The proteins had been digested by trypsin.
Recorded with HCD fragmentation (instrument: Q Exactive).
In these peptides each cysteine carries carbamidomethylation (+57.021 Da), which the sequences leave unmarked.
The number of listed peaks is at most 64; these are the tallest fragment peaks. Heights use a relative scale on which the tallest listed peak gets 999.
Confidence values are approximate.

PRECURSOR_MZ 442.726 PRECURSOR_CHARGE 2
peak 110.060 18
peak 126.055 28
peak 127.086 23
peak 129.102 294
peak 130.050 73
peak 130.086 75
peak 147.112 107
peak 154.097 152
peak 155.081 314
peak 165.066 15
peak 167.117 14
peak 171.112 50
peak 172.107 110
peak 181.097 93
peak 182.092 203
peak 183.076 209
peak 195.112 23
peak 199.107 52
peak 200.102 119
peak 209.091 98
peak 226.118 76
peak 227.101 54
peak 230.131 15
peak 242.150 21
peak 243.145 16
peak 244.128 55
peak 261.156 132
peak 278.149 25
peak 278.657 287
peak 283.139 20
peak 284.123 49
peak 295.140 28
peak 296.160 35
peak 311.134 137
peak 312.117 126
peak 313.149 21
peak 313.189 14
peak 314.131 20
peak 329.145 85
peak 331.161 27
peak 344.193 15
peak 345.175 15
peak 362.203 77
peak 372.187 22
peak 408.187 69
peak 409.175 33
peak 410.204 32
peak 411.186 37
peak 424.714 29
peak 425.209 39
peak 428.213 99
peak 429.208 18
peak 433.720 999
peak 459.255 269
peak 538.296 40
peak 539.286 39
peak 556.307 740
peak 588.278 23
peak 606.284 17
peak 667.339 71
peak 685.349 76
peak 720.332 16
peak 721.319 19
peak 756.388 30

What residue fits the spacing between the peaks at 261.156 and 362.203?
The gap equals 101.047 and corresponds to threonine (T), which has a residue mass of 101.048.

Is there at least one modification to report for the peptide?
Nope.

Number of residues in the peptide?
8 residues long.

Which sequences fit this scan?
QAEPPTNK
Confidence: 0.99

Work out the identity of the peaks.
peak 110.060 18 ?
peak 126.055 28 ?
peak 127.086 23 ?
peak 129.102 294 y1-H2O
peak 130.050 73 ?
peak 130.086 75 y1-NH3
peak 147.112 107 y1
peak 154.097 152 ?
peak 155.081 314 ?
peak 165.066 15 ?
peak 167.117 14 int PP-CO
peak 171.112 50 int PT-CO
peak 172.107 110 a2
peak 181.097 93 int PT-H2O
peak 182.092 203 b2-H2O
peak 183.076 209 b2-NH3
peak 195.112 23 int PP
peak 199.107 52 int PT
peak 200.102 119 b2
peak 209.091 98 int EP-H2O
peak 226.118 76 ?
peak 227.101 54 int EP
peak 230.131 15 y4 2+
peak 242.150 21 ?
peak 243.145 16 y2-H2O
peak 244.128 55 y2-NH3
peak 261.156 132 y2
peak 278.149 25 int PPT-H2O
peak 278.657 287 y5 2+
peak 283.139 20 ?
peak 284.123 49 ?
peak 295.140 28 int PTN-H2O
peak 296.160 35 int PPT
peak 311.134 137 b3-H2O
peak 312.117 126 b3-NH3
peak 313.149 21 int PTN
peak 313.189 14 ?
peak 314.131 20 ?
peak 329.145 85 b3
peak 331.161 27 ?
peak 344.193 15 y3-H2O
peak 345.175 15 y3-NH3
peak 362.203 77 y3
peak 372.187 22 ?
peak 408.187 69 b4-H2O
peak 409.175 33 b4-NH3
peak 410.204 32 int PPTN
peak 411.186 37 ?
peak 424.714 29 ?
peak 425.209 39 ?
peak 428.213 99 ?
peak 429.208 18 ?
peak 433.720 999 precursor-H2O 2+
peak 459.255 269 y4
peak 538.296 40 y5-H2O
peak 539.286 39 y5-NH3
peak 556.307 740 y5
peak 588.278 23 ?
peak 606.284 17 b6-H2O
peak 667.339 71 y6-H2O
peak 685.349 76 y6
peak 720.332 16 b7-H2O
peak 721.319 19 b7-NH3
peak 756.388 30 y7

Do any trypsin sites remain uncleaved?
Missed sites: 0.